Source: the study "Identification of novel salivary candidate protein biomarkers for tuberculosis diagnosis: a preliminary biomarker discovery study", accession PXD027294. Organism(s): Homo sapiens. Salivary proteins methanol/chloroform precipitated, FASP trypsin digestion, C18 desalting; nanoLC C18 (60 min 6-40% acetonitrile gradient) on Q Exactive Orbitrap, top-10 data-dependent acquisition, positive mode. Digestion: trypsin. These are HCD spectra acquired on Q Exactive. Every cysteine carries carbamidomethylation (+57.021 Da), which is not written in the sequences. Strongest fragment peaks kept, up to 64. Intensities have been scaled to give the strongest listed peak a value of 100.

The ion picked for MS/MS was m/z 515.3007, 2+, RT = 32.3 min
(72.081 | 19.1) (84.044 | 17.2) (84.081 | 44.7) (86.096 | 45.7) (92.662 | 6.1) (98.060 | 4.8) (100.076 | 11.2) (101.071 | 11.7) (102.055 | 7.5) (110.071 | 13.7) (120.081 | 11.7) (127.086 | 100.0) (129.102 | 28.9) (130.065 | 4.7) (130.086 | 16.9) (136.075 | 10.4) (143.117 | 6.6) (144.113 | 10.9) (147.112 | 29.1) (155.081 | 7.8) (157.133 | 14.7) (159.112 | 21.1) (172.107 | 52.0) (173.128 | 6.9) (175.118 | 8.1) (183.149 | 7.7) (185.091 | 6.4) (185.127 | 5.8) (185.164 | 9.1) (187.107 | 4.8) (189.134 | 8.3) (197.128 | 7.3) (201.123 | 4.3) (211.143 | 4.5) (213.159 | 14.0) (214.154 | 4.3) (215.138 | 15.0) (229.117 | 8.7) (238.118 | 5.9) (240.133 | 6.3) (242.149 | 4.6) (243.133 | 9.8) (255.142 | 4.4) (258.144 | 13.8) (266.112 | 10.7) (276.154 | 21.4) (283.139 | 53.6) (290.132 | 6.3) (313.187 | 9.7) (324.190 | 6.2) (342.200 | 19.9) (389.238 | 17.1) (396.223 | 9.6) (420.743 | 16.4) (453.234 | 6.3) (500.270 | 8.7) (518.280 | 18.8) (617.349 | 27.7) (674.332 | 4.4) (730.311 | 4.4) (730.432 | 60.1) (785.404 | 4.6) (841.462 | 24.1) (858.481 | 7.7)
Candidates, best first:
1. (carb)-KQLVEIEK, 70%
2. K(carb)QLVEIEK, 20%
These differ only in where the modification sits.
Observed mass: 1028.587 Da
Assignments (top candidate):
  147.112 y1 +K
  276.154 y2 +E
  389.238 y3 +I
  518.280 y4 +E
  617.349 y5 +V
  730.432 y6 +L
  172.107 b1 +(carb)-K
  129.102 y1-H2O
  130.086 y1-NH3
  258.144 y2-H2O
  500.270 y4-H2O
  841.462 y7-NH3
  420.743 y7-H2O^2
  283.139 b2-NH3
  396.223 b3-NH3
  144.113 a1
  185.164 internal LV-CO
  201.123 internal VE-CO
  213.159 internal LV
  214.154 internal QL-CO
  215.138 internal EI-CO
  229.117 internal VE
  242.149 internal QL
  243.133 internal EI
  324.190 internal LVE-H2O
  342.200 internal LVE
  72.081 immonium V
  84.044 immonium E-H2O
  84.081 immonium K-NH3
  86.096 immonium L/I
  101.071 immonium Q
  102.055 immonium E